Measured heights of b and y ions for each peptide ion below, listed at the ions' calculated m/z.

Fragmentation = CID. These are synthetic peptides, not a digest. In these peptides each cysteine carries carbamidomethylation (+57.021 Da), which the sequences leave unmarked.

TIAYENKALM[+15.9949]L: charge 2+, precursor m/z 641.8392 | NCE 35
```text
215.139, 15 (b2)
279.137, 20 (y2)
286.176, 10 (b3)
353.202, 3 (y6 2+)
392.221, 7 (y3)
446.232, 2 (b8 2+)
449.239, 8 (b4)
463.258, 6 (y4)
499.255, 2 (y8 2+)
502.774, 4 (b9 2+)
534.773, 19 (y9 2+)
576.292, 100 (b10 2+)
578.282, 9 (b5)
591.353, 11 (y5)
692.325, 4 (b6)
705.396, 16 (y6)
820.420, 9 (b7)
834.439, 23 (y7)
891.457, 14 (b8)
997.502, 26 (y8)
1004.541, 52 (b9)
1068.539, 65 (y9)
1151.577, 3 (b10)
```

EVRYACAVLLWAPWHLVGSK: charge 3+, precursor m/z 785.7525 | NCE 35
```text
291.166, 4 (y3)
385.219, 2 (b3)
390.235, 4 (y4)
413.732, 2 (y7 2+)
425.697, 5 (b7 2+)
462.259, 24 (y8 2+)
475.232, 13 (b8 2+)
497.777, 15 (y9 2+)
503.319, 5 (y5)
531.774, 21 (b9 2+)
548.283, 1 (b4)
588.316, 12 (b10 2+)
590.817, 9 (y10 2+)
619.320, 2 (b5)
640.378, 8 (y6)
647.359, 4 (y11 2+)
681.355, 19 (b11 2+)
703.901, 9 (y12 2+)
716.874, 13 (b12 2+)
753.435, 2 (y13 2+)
765.400, 3 (b13 2+)
779.350, 2 (b6)
826.457, 5 (y7)
850.388, 9 (b7)
858.440, 1 (b14 2+)
904.487, 3 (y16 2+)
923.510, 100 (y8)
926.969, 4 (b15 2+)
949.456, 19 (b8)
983.511, 10 (b16 2+)
986.019, 2 (y17 2+)
994.547, 41 (y9)
1033.046, 20 (b17 2+)
1061.556, 3 (b18 2+)
1062.540, 25 (b9)
1064.070, 16 (y18 2+)
1105.072, 5 (b19 2+)
1175.624, 28 (b10)
1180.626, 35 (y10)
1293.710, 7 (y11)
1361.703, 7 (b11)
1406.794, 3 (y12)
1432.741, 8 (b12)
```

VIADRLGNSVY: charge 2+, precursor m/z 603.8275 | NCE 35
```text
182.081, 11 (y1)
213.160, 6 (b2)
281.150, 4 (y2)
284.197, 2 (b3)
368.182, 6 (y3)
399.224, 10 (b4)
404.719, 7 (y7 2+)
420.240, 2 (b8 2+)
463.756, 18 (b9 2+)
482.225, 3 (y4)
497.751, 8 (y9 2+)
513.291, 100 (b10 2+)
539.246, 6 (y5)
554.293, 3 (y10 2+)
555.325, 7 (b5)
652.330, 4 (y6)
668.409, 11 (b6)
725.430, 7 (b7)
808.431, 67 (y7)
839.473, 34 (b8)
923.458, 6 (y8)
926.505, 20 (b9)
994.495, 36 (y9)
1025.574, 50 (b10)
```

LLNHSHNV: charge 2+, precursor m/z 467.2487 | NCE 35
```text
227.175, 7 (b2)
232.129, 9 (y2)
341.218, 2 (b3)
351.688, 5 (b6 2+)
354.165, 24 (y6 2+)
369.188, 4 (y3)
408.709, 100 (b7 2+)
410.707, 10 (y7 2+)
456.220, 9 (y4)
478.277, 3 (b4)
565.309, 2 (b5)
593.279, 8 (y5)
702.368, 17 (b6)
707.322, 21 (y6)
816.411, 1 (b7)
```

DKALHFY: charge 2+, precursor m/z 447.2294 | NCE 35
```text
182.081, 19 (y1)
244.129, 3 (b2)
283.158, 2 (b5 2+)
315.166, 11 (b3)
325.668, 11 (y5 2+)
329.150, 12 (y2)
356.692, 20 (b6 2+)
389.716, 19 (y6 2+)
428.250, 7 (b4)
466.208, 52 (y3)
565.309, 16 (b5)
579.293, 100 (y4)
650.330, 29 (y5)
712.378, 13 (b6)
```

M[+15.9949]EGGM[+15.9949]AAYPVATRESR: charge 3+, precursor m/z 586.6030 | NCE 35
```text
262.151, 5 (y2)
277.085, 9 (b2)
334.107, 3 (b3)
360.193, 2 (y6 2+)
391.194, 2 (y3)
458.254, 20 (y8 2+)
538.164, 6 (b5)
539.786, 26 (y9 2+)
547.295, 2 (y4)
575.304, 29 (y10 2+)
609.201, 2 (b6)
610.823, 44 (y11 2+)
680.238, 4 (b7)
684.308, 16 (b13 2+)
712.851, 31 (y13 2+)
719.379, 1 (y6)
741.362, 100 (y14 2+)
748.829, 8 (b14 2+)
792.345, 1 (b15 2+)
805.883, 12 (y15 2+)
843.301, 3 (b8)
```

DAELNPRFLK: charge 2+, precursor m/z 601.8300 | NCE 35
```text
187.071, 12 (b2)
260.197, 14 (y2)
316.114, 38 (b3)
387.735, 3 (y6 2+)
398.701, 1 (b7 2+)
407.265, 7 (y3)
429.198, 16 (b4)
444.277, 31 (y7 2+)
472.235, 2 (b8 2+)
508.798, 33 (y8 2+)
528.777, 3 (b9 2+)
543.241, 11 (b5)
544.317, 100 (y9 2+)
563.366, 4 (y4)
660.419, 96 (y5)
774.462, 65 (y6)
796.395, 8 (b7)
887.546, 31 (y7)
943.463, 11 (b8)
1016.589, 5 (y8)
1056.547, 30 (b9)
```

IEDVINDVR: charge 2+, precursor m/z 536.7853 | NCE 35
```text
175.119, 5 (y1)
243.134, 36 (b2)
274.187, 28 (y2)
358.161, 24 (b3)
389.214, 7 (y3)
457.229, 32 (b4)
480.243, 5 (y8 2+)
503.257, 42 (y4)
570.313, 17 (b5)
616.341, 66 (y5)
684.356, 3 (b6)
715.410, 17 (y6)
799.383, 18 (b7)
830.437, 100 (y7)
898.452, 4 (b8)
959.479, 6 (y8)
```

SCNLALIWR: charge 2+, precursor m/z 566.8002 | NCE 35
```text
175.119, 5 (y1)
248.070, 33 (b2)
361.198, 89 (y2)
362.113, 23 (b3)
474.282, 68 (y3)
475.197, 58 (b4)
523.284, 7 (y8 2+)
546.234, 28 (b5)
587.366, 61 (y4)
658.404, 100 (y5)
659.318, 50 (b6)
771.488, 24 (y6)
772.402, 45 (b7)
885.531, 73 (y7)
958.482, 13 (b8)
```

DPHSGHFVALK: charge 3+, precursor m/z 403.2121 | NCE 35
```text
213.087, 83 (b2)
289.189, 17 (y5 2+)
316.133, 33 (b6 2+)
429.745, 33 (y8 2+)
430.302, 67 (y4)
474.720, 33 (b9 2+)
498.275, 100 (y9 2+)
531.262, 17 (b10 2+)
577.371, 33 (y5)
```

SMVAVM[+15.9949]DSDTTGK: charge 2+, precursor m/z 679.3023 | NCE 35
```text
204.134, 4 (y2)
219.080, 18 (b2)
305.182, 9 (y3)
318.148, 28 (b3)
362.161, 2 (y7 2+)
389.185, 29 (b4)
406.230, 10 (y4)
435.679, 2 (y8 2+)
485.213, 12 (y9 2+)
488.254, 25 (b5)
521.257, 23 (y5)
570.266, 78 (y11 2+)
608.289, 19 (y6)
635.289, 21 (b6)
723.316, 38 (y7)
750.316, 9 (b7)
837.348, 7 (b8)
870.351, 100 (y8)
952.375, 9 (b9)
969.419, 65 (y9)
1040.456, 100 (y10)
1053.423, 8 (b10)
1139.525, 23 (y11)
1154.470, 11 (b11)
1211.492, 5 (b12)
```

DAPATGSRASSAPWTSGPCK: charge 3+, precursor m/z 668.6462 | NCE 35
```text
456.209, 8 (b5)
457.720, 8 (b10 2+)
461.218, 16 (y4)
466.718, 72 (y8 2+)
501.236, 8 (b11 2+)
502.237, 4 (y9 2+)
536.755, 24 (b12 2+)
548.250, 12 (y5)
585.281, 12 (b13 2+)
589.269, 4 (y11 2+)
624.788, 8 (y12 2+)
649.297, 100 (y6)
728.844, 8 (b15 2+)
746.354, 4 (y14 2+)
772.360, 8 (b16 2+)
774.865, 36 (y15 2+)
800.871, 4 (b17 2+)
825.389, 24 (y16 2+)
827.401, 4 (b9)
835.377, 4 (y7)
860.907, 16 (y17 2+)
909.434, 44 (y18 2+)
914.433, 8 (b10)
929.413, 12 (b19 2+)
932.429, 76 (y8)
1001.465, 4 (b11)
1003.467, 4 (y9)
1072.502, 28 (b12)
```